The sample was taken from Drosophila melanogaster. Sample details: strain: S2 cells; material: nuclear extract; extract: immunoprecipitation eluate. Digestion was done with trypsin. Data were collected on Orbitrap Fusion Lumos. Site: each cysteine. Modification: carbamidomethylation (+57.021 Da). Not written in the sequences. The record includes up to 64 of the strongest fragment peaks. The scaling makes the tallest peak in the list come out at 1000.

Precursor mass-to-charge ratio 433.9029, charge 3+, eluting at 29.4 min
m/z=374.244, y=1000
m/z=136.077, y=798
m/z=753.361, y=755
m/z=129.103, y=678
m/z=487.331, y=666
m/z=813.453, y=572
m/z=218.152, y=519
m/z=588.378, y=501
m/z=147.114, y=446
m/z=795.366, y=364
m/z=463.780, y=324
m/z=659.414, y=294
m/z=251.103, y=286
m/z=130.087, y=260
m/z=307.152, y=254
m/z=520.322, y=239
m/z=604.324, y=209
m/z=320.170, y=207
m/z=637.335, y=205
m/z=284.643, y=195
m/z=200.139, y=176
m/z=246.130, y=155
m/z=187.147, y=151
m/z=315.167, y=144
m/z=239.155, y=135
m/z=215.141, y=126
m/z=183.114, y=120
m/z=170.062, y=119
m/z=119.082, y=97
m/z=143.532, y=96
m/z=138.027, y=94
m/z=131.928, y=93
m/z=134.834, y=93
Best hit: AKDYYATLGVAK
Posterior probability: 99%
Modified residues: none; Formula: C60H94N14O18; Monoisotopic mass: 1298.6871 Da; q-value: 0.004; Peptide ends: one end was not made by the enzyme; Order not shown by the fragments: A1-K2, G9-V10
Interpreted peaks: y1-H2O 129.103, y1-NH3 130.087, imm(Y) 136.077, y1 147.114, b2-NH3 183.114, int(TL-CO) 187.147, b2 200.139, int(TL) 215.141, y2 218.152, b3 315.167, y4 374.244, y5 487.331, y6 588.378, y7 659.414, b7-H2O 795.366